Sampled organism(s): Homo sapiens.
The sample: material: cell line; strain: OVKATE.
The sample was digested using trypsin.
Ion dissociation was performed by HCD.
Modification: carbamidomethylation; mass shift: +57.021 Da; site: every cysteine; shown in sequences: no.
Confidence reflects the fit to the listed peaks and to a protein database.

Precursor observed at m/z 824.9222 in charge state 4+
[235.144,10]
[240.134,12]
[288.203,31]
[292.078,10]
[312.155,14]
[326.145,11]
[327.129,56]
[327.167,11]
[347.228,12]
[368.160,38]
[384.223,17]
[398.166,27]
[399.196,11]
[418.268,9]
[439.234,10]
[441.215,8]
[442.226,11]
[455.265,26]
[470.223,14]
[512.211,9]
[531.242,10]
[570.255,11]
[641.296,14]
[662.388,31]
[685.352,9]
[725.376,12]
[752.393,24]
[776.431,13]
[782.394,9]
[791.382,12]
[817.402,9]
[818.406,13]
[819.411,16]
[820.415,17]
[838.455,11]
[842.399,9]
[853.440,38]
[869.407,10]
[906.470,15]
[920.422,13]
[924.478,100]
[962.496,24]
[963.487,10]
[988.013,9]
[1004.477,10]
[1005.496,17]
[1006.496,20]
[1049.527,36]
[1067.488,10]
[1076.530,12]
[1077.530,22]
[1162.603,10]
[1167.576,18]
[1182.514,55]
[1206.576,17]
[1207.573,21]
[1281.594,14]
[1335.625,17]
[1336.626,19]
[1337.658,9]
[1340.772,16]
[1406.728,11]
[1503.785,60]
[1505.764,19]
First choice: APASKPETAAPNDANGTAKPPFLSGENPFATVK isolated at M+1 (90%)
Share of listed intensity explained: 52% | Bond coverage: 16 of 32 | Protein match: BAR/IMD domain-containing adapter protein 2-like 1 (BAIAP2L1, Q9UHR4) | Observed mass: 3295.660 Da (M+1 peak)
What each peak is: 924.478: b10+, 1503.785: y14+, 327.129: int. PND, 853.440: b9+, 1049.527: y10+, 662.388: y6+, 398.166: int. APND, 455.265: b5+, 962.496: y9+, 752.393: y14++, 1167.576: b24++, 384.223: int. PASK, 820.415: precursor-NH3++++, 906.470: b10-H2O+, 470.223: int. PETAA, 776.431: y7+, 347.228: y3+, 240.134: b3+, 442.226: int. SKPE, 1406.728: y13+, 327.167: b4+, 1162.603: y11+, 782.394: b8+, 512.211: int. PNDAN, 988.013: y19++, 418.268: y4+